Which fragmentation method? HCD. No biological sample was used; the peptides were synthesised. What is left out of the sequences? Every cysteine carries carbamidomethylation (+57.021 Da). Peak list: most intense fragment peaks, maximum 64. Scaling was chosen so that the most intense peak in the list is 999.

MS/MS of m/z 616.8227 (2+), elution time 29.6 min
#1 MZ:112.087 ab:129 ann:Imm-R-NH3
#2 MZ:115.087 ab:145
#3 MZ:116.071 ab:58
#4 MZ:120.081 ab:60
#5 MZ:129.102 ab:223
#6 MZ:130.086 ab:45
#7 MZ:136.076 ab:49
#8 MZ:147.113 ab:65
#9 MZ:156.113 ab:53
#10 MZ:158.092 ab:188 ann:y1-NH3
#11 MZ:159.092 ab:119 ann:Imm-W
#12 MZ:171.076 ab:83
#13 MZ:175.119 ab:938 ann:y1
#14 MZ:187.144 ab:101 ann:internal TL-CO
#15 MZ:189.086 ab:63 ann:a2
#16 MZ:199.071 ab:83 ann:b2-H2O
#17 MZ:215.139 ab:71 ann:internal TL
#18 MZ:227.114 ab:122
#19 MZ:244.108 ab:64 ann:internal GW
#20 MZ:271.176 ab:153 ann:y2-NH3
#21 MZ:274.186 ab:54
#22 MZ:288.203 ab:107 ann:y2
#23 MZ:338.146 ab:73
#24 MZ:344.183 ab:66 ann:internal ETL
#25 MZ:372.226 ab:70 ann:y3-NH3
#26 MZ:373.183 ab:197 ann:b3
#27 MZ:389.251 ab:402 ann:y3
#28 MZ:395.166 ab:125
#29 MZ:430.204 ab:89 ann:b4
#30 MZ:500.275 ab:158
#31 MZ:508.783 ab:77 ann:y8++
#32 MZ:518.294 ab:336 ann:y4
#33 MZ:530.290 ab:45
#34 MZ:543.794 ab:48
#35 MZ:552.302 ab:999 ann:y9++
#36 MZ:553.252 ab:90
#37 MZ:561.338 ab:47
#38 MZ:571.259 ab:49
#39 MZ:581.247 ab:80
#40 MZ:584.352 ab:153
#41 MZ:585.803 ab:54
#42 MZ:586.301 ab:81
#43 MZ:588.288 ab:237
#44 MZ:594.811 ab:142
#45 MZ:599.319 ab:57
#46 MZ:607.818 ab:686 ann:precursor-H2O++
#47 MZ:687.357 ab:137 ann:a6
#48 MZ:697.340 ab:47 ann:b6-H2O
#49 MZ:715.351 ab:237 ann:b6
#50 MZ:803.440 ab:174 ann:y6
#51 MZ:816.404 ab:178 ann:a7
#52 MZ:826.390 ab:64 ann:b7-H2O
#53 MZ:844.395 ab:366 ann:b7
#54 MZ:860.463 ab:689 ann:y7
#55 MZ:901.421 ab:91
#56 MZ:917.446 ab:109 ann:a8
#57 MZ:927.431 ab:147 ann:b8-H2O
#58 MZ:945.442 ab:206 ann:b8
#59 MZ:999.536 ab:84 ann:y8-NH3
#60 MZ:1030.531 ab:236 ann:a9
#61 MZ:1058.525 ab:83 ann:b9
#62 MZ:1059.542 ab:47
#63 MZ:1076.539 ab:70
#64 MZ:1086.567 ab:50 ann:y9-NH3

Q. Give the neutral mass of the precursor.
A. 1231.631 Da, where the mass equals 2 times (m/z − 1.00728).

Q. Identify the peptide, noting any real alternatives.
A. ESRGWVETLR [0.99]

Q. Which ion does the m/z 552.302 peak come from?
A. At m/z 552.302 the ion is y9++, which denotes the last 9 residues (SRGWVETLR), charge 2+.